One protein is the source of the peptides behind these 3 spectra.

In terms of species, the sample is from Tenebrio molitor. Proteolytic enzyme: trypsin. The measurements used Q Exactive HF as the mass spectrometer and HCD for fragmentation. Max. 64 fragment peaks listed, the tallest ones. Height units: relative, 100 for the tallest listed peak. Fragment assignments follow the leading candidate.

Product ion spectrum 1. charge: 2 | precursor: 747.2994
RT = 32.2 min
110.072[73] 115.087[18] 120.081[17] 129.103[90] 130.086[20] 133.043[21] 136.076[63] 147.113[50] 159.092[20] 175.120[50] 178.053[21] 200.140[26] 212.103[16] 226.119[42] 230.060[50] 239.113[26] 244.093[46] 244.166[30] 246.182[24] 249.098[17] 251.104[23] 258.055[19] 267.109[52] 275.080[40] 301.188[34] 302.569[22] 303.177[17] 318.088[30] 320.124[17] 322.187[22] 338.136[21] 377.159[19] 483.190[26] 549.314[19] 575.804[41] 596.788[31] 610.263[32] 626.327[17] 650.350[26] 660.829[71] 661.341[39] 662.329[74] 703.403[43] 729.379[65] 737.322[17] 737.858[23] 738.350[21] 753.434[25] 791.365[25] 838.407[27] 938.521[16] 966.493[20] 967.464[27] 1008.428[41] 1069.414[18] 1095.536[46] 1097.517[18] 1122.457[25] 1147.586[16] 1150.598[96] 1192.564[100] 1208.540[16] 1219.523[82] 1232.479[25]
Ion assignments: 120.081 -> immonium F; 133.043 -> a1; 175.120 -> y1; 258.055 -> b2-NH3; 275.080 -> b2; 322.187 -> y2; 610.263 -> y10++; 662.329 -> y5; 791.365 -> y6; 1008.428 -> y8; 1122.457 -> y9; 1219.523 -> y10
Candidates, best first:
* C(cam)NPNGC(cam)EPNEFR, near certain, 99%

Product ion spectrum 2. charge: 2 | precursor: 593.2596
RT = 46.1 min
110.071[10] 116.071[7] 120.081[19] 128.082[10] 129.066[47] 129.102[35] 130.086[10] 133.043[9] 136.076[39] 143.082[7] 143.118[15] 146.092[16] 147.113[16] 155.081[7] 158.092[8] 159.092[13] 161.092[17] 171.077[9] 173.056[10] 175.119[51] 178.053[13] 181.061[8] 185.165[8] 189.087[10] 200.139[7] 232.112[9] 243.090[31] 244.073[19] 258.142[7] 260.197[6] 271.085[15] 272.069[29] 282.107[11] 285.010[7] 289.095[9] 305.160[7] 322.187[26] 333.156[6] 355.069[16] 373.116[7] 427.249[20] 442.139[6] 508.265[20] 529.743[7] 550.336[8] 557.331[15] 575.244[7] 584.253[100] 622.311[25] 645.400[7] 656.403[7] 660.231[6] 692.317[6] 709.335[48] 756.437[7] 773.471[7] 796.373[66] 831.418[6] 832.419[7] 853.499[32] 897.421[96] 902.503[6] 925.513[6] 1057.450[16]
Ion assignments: 120.081 -> immonium F; 133.043 -> immonium C(cam); 158.092 -> y1-NH3; 159.092 -> immonium W; 161.092 -> int. TS-CO; 171.077 -> int. TS-H2O; 175.119 -> y1; 189.087 -> int. TS; 271.085 -> b2-H2O; 272.069 -> b2-NH3; 289.095 -> b2; 305.160 -> y2-NH3; 322.187 -> y2; 373.116 -> b3-NH3; 508.265 -> y3; 584.253 -> p-H2O++; 622.311 -> y4; 692.317 -> y5-NH3; 709.335 -> y5; 796.373 -> y6; 897.421 -> y7; 1057.450 -> y8
Candidates, best first:
* QC(cam)TSSNWFR, near certain, 99%

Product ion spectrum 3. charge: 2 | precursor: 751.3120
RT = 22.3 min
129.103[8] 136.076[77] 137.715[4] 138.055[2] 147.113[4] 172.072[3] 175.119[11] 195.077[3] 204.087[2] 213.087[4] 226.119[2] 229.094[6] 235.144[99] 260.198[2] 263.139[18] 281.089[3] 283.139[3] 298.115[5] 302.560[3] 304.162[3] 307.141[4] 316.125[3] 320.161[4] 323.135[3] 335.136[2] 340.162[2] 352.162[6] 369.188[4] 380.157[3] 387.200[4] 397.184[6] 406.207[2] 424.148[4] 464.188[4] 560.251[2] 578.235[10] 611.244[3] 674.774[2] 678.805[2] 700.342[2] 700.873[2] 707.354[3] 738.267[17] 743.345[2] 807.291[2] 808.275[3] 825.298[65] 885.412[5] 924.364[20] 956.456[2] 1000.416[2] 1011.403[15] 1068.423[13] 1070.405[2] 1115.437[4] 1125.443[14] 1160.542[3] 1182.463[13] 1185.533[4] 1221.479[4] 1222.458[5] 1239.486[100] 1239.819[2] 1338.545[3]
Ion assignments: 136.076 -> immonium Y; 172.072 -> int. GGG; 175.119 -> y1; 229.094 -> int. GGGG; 235.144 -> a2; 263.139 -> b2; 304.162 -> y2; 320.161 -> b3; 464.188 -> y3; 560.251 -> b7-H2O; 578.235 -> y4; 611.244 -> y12-H2O++; 738.267 -> y5; 807.291 -> y6-H2O; 808.275 -> y6-NH3; 825.298 -> y6; 924.364 -> y7; 1011.403 -> y8; 1068.423 -> y9; 1125.443 -> y10; 1182.463 -> y11; 1221.479 -> y12-H2O; 1222.458 -> y12-NH3; 1239.486 -> y12; 1338.545 -> y13
Candidates, best first:
* YVGGGGSVSC(cam)NC(cam)ER, near certain, 99%

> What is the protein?
Basement membrane-specific heparan sulfate proteoglycan core protein (GEV33_012193, A0A8J6HA11).